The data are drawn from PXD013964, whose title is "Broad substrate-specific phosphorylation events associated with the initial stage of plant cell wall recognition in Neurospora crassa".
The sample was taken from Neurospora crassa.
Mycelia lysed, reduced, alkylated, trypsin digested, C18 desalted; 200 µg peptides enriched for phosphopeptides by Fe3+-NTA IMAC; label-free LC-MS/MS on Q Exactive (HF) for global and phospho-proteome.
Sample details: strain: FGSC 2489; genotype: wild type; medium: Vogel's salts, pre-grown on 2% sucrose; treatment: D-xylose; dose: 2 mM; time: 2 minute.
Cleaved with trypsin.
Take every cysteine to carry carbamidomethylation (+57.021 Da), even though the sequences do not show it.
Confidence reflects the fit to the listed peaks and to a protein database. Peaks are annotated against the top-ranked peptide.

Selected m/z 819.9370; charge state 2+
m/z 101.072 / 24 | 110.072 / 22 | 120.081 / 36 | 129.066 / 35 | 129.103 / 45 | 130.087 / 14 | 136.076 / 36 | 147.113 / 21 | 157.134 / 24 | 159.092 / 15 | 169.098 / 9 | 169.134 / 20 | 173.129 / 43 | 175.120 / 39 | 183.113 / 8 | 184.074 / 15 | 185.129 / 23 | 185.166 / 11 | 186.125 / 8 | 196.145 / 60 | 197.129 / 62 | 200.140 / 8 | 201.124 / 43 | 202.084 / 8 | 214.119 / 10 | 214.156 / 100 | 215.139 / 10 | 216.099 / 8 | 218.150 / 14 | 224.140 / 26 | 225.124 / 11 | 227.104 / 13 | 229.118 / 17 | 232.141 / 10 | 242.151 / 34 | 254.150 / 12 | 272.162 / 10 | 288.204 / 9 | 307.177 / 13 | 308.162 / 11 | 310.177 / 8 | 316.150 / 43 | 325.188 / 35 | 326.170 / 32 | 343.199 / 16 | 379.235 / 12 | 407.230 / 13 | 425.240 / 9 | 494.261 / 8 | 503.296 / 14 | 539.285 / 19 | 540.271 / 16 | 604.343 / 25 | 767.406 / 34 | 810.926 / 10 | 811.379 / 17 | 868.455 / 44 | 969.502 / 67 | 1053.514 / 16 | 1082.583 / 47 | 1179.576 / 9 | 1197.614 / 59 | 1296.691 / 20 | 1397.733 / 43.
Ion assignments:
175.120: y1 +R
288.204: y2 +L
503.296: y4 +SQ
604.343: y5 +T
767.406: y6 +Y
868.455: y7 +T
969.502: y8 +T
1082.583: y9 +L
1197.614: y10 +D
1296.691: y11 +V
1397.733: y12 +T
242.151: b2 +QI
343.199: b3 +T
224.140: b2-H2O
225.124: b2-NH3
325.188: b3-H2O
326.170: b3-NH3
425.240: b4-NH3
539.285: b5-H2O
540.271: b5-NH3
101.072: a1
214.156: a2
173.129: int. TV-CO
183.113: int. TV-H2O
197.129: int. IT-H2O
201.124: int. TV
215.139: int. IT
216.099: int. SQ
229.118: int. DL
316.150: int. TVD
136.076: immonium Y
Leading candidate: QITVDLTTYTSQLR
Est. probability: 0.99
Modifications: none
Elemental formula: C71H119N19O25
Precursor error: -1.8 ppm
Backbone bonds with an ion: 11 of 13
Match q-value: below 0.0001
Protein: Nuclear pore protein (NCU01702, Q7RVQ2)
Residues: 1131-1144
Organism: Neurospora crassa
Precursor neutral mass: 1637.859 Da
Stretches of unproven order: Q1-I2, S11-Q12